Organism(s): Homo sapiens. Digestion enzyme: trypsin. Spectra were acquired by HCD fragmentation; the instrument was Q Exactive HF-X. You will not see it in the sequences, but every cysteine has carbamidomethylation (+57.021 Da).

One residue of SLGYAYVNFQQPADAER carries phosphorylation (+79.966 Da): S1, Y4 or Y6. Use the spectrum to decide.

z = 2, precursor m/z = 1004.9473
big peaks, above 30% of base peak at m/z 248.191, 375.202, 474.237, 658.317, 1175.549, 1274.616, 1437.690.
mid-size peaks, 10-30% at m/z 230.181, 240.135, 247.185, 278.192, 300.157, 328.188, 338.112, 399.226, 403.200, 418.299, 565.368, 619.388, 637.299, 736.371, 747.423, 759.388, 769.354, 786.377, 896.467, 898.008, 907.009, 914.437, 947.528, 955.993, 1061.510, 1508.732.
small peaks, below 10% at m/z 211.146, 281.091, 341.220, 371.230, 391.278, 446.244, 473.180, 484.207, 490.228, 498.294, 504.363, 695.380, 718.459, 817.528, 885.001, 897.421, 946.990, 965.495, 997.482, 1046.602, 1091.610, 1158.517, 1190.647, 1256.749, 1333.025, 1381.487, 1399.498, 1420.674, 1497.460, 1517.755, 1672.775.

Placement on S1 fits b(2) at 281.091 and b(3) at 338.112; placement on Y4 does not. ion(s): b(3) at 338.112, y(12) at 1437.690 and y(13) at 1508.732 | fits: S1 | does not fit: Y6. S1 carries the modification: S(ph)LGYAYVNFQQPADAER.

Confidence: very strong
Peak annotations:
| m/z | ion |
|---|---|
| 240.14 | b(3)-H3PO4 |
| 281.09 | b(2) |
| 338.11 | b(3) |
| 375.20 | y(3) |
| 403.20 | b(4)-H3PO4 |
| 474.24 | b(5)-H3PO4 |
| 484.21 | int(PADAE) |
| 490.23 | y(4) |
| 637.30 | b(6)-H3PO4 |
| 658.32 | y(6) |
| 736.37 | b(7)-H3PO4 |
| 769.35 | y(7)-NH3 |
| 786.38 | y(7) |
| 897.42 | y(8)-NH3 |
| 914.44 | y(8) |
| 997.48 | b(9)-H3PO4 |
| 1061.51 | y(9) |
| 1158.52 | y(10)-NH3 |
| 1175.55 | y(10) |
| 1274.62 | y(11) |
| 1437.69 | y(12) |
| 1508.73 | y(13) |